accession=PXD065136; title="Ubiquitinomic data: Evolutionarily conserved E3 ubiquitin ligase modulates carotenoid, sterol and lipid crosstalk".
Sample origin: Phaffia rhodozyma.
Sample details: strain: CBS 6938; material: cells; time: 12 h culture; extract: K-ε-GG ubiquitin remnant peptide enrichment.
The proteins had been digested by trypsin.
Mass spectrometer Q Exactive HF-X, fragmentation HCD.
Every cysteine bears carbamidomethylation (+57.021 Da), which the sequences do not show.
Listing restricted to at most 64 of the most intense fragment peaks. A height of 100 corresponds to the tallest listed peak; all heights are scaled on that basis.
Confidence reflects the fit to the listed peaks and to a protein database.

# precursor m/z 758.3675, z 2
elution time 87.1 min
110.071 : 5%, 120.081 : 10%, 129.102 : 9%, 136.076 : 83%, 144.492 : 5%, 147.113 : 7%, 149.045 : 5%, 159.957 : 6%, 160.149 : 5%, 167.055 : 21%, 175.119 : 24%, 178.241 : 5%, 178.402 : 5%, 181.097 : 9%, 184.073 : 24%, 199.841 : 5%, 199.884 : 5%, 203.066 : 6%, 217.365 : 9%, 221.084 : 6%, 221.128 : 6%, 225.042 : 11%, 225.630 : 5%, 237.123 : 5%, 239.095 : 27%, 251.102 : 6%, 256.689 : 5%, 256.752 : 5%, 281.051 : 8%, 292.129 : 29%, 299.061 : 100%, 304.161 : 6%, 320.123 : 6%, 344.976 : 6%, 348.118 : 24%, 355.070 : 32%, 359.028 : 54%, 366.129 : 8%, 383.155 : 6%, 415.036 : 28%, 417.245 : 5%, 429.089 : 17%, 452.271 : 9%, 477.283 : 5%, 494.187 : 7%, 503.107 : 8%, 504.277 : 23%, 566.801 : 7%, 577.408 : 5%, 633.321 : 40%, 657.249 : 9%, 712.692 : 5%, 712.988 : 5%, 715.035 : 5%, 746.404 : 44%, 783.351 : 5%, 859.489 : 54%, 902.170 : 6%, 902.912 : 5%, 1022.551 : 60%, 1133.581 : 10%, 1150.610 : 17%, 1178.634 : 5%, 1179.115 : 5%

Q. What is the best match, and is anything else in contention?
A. DSYQYLIESIER
Posterior probability: 0.99
Lower-ranked matches: nothing close

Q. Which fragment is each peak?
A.
136.076 → immonium Y
175.119 → y1
203.066 → b2
251.102 → internal SY
292.129 → internal YQ
304.161 → y2
348.118 → b3-H2O
366.129 → b3
417.245 → y3
494.187 → b4
504.277 → y4
566.801 → y9-H2O²⁺
633.321 → y5
657.249 → b5
746.404 → y6
859.489 → y7
1022.551 → y8
1133.581 → y9-NH3
1150.610 → y9

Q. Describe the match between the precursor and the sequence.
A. Calc. m/z 758.3699, error -3.2 ppm.

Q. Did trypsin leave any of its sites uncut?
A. No missed cleavages.

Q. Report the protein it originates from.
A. 2-methoxy-6-polyprenyl-1,4-benzoquinol methylase, mitochondrial (COQ5, A0A0F7SMK3), residues 271 to 282.

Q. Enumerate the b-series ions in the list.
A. b2, b3, b4 and b5.